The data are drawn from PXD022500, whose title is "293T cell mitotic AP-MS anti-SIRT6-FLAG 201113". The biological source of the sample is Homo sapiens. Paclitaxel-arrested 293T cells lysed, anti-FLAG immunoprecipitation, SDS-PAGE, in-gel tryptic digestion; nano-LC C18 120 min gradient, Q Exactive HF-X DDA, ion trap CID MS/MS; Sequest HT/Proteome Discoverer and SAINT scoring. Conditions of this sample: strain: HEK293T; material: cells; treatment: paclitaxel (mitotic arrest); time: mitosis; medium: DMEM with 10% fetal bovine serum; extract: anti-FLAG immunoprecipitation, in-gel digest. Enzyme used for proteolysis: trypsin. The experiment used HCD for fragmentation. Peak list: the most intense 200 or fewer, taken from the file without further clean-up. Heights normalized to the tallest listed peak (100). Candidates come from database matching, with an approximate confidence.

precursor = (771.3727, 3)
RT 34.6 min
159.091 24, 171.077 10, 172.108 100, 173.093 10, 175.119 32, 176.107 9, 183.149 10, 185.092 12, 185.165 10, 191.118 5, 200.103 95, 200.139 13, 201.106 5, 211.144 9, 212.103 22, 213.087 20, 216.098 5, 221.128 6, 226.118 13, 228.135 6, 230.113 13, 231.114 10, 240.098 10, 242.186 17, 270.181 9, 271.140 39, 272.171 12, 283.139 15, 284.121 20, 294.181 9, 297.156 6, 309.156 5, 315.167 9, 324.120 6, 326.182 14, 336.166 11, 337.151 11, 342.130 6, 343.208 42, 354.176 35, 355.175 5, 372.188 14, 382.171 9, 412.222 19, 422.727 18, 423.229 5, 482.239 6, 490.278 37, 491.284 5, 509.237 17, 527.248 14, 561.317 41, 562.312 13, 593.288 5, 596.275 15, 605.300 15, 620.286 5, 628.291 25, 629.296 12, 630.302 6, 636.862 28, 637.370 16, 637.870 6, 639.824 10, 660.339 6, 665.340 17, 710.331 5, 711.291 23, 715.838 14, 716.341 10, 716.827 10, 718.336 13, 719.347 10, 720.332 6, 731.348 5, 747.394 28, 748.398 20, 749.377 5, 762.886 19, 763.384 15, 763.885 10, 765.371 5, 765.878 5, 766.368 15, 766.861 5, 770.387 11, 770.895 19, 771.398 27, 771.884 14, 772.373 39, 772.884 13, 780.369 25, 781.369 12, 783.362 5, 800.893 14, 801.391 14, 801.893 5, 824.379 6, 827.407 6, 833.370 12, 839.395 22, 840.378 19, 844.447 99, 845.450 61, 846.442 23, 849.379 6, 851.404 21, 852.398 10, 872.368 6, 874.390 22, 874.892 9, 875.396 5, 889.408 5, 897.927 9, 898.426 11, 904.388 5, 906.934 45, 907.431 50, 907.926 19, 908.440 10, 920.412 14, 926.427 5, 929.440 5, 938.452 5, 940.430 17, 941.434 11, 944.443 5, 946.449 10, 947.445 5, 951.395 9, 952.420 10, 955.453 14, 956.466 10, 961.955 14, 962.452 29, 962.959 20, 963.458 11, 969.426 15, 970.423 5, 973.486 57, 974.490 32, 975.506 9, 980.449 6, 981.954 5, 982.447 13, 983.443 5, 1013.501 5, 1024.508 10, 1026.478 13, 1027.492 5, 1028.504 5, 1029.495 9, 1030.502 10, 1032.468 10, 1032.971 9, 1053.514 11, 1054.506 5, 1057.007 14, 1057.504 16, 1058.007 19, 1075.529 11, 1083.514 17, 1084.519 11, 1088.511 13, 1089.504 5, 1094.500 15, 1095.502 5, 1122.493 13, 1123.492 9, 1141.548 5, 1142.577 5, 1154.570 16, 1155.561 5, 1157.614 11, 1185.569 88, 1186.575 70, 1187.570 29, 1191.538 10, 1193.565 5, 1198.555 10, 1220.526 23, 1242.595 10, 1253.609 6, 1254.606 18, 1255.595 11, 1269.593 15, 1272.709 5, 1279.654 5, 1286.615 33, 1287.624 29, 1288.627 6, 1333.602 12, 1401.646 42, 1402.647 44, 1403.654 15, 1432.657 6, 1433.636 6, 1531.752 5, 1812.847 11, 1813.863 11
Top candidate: [+57.0215]-AAATQPDAKDTPDEPWAFPAR (75%)
Annotation: 159.091: W immonium, 172.108: y3^2+, 173.093: int AT, 175.119: y1, 185.092: int PD-CO, 200.103: b2, 200.139: int AK, 201.106: b2 isotope, 212.103: int TQ-H2O, 213.087: int PD, 226.118: int QP, 230.113: int TQ, 271.140: b3, 315.167: int DAK, 324.120: int PDE-H2O, 326.182: y3-NH3, 342.130: int PDE, 343.208: y3, 354.176: b4-H2O, 355.175: int PWA, 372.188: b4, 412.222: int PDAK, 422.727: y7^2+, 423.229: y7^2+ isotope, 482.239: b5-H2O, 490.278: y4, 491.284: y4 isotope, 527.248: int PDAKD, 561.317: y5, 593.288: y10^2+, 628.291: int PDAKDT, 629.296: int PDAKDT isotope, 630.302: int PDAKDT 2nd isotope, 747.394: y6, 748.398: y6 isotope, 765.371: y13^2+, 765.878: y13^2+ isotope, 783.362: b8, 800.893: y14^2+, 801.391: y14^2+ isotope, 801.893: y14^2+ 2nd isotope, 844.447: y7, 845.450: y7 isotope, 897.927: y16-H2O^2+, 898.426: y16-NH3^2+, 906.934: y16^2+, 907.431: y16^2+ isotope, 907.926: y16^2+ 2nd isotope, 961.955: y17-H2O^2+, 962.452: y17-NH3^2+, 962.959: y17-NH3^2+ isotope, 963.458: y17-NH3^2+ 2nd isotope, 973.486: y8, 974.490: y8 isotope, 1026.478: b10, 1057.007: y19^2+, 1057.504: y19^2+ isotope, 1058.007: y19^2+ 2nd isotope, 1083.514: y20-H2O^2+, 1088.511: y9, 1185.569: y10, 1186.575: y10 isotope, 1187.570: y10 2nd isotope, 1269.593: y11-NH3, 1286.615: y11, 1287.624: y11 isotope, 1288.627: y11 2nd isotope, 1401.646: y12, 1402.647: y12 isotope, 1403.654: y12 2nd isotope, 1812.847: y16, 1813.863: y16 isotope